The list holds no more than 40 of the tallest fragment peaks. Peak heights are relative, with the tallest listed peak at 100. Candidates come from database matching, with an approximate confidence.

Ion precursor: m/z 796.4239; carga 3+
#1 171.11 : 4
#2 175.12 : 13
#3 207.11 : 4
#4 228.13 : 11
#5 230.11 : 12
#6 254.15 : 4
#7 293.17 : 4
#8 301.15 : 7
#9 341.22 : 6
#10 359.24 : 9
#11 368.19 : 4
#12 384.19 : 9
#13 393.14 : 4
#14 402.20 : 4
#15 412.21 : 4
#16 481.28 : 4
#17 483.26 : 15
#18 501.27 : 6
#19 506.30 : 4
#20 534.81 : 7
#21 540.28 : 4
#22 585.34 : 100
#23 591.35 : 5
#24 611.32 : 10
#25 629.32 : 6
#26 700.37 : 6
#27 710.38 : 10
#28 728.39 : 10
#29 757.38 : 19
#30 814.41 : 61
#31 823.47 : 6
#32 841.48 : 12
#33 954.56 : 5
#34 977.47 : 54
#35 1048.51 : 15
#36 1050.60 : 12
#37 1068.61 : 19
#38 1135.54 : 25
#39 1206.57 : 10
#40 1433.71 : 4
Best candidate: TGAATVGAVILGGLASAYGGDPEAIR - 0.99
Mods: none
Theoretical neutral mass: 2386.2492 Da
Matched intensity: 93%
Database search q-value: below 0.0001
Taxon: Paracoccus denitrificans
Precursor neutral mass: 2386.250 Da
Residues whose order the peaks leave open: T1-A3, G7-A8, P22-E23, A24-I25
What each peak is: 175.12 -> y1; 359.24 -> y3; 585.34 -> y5; 293.17 -> y5++; 700.37 -> y6; 757.38 -> y7; 814.41 -> y8; 977.47 -> y9; 1048.51 -> y10; 1135.54 -> y11; 1206.57 -> y12; 1433.71 -> y15; 230.11 -> b3; 301.15 -> b4; 402.20 -> b5; 501.27 -> b6; 629.32 -> b8; 728.39 -> b9; 841.48 -> b10; 954.56 -> b11; 1068.61 -> b13; 384.19 -> b5-H2O; 483.26 -> b6-H2O; 540.28 -> b7-H2O; 611.32 -> b8-H2O; 710.38 -> b9-H2O; 823.47 -> b10-H2O; 1050.60 -> b13-H2O; 171.11 -> internal AV; 228.13 -> internal VGA; 341.22 -> internal GAVI; 393.14 -> internal YGGD

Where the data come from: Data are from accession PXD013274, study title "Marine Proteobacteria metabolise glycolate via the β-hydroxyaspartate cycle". Derived from Paracoccus denitrificans PD1222. The sample: strain: PD1222; material: cells; time: mid-exponential phase; extract: SDS lysate, tryptic peptides (SP3). Protease for the digest: trypsin. The peptides were measured on Q Exactive.